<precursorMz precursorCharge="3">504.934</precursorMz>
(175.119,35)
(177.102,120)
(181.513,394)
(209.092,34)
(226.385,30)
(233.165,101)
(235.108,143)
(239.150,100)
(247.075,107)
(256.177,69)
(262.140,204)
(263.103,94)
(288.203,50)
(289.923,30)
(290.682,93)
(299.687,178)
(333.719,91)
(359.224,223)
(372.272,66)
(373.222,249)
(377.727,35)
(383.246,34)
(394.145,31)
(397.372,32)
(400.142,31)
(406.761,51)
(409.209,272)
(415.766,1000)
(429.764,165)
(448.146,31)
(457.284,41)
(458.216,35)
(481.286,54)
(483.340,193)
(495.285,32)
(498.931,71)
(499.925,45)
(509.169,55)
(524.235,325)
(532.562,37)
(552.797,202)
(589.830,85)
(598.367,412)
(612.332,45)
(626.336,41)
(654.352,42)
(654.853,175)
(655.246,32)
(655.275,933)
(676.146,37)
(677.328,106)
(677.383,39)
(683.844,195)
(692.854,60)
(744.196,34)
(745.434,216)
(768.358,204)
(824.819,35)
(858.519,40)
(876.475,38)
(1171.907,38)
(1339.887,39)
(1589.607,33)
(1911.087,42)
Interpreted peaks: internal DF-CO at 235.108, b2-NH3 at 239.150, internal MD at 247.075, b2 at 256.177, y2 at 262.140, internal DF at 263.103, b5-H2O 2+ at 290.682, b5 2+ at 299.687, b6 2+ at 373.222, internal MDF at 394.145, y3 at 409.209, b7 2+ at 429.764, y7 2+ at 458.216, b4 at 483.340, b8 2+ at 495.285, p-H2O 3+ at 498.931, internal MDFD at 509.169, y4 at 524.235, b9 2+ at 552.797, b5 at 598.367, b10 2+ at 626.336, y5 at 655.275, b11 2+ at 683.844, b6 at 745.434, y6 at 768.358, b7 at 858.519
Ranking: {"VRVKDFIMDFDK": "99%"}
Elemental formula: C69H109N17O19S | Theoretical neutral mass: 1511.7806 Da | Matched intensity: 57% | Cleavages seen: 9 of 11 | Residues whose order the peaks leave open: V1-R2, V3-K4

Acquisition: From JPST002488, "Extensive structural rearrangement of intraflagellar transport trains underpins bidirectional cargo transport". This sample is of Chlamydomonas reinhardtii origin. Conditions of this sample: strain: CC-4422 (dhc1b-3, mt+); genotype: dhc1b-3 temperature-sensitive dynein-2 heavy chain mutant; material: cilia; treatment: 34 °C for 10 hours, in situ DSSO cross-linking; medium: Tris-acetate-phosphate (TAP); extract: DSSO cross-linked peptides, size exclusion chromatography fraction; fraction: SEC B12. Proteolytic enzyme: trypsin. Measured on Orbitrap Eclipse.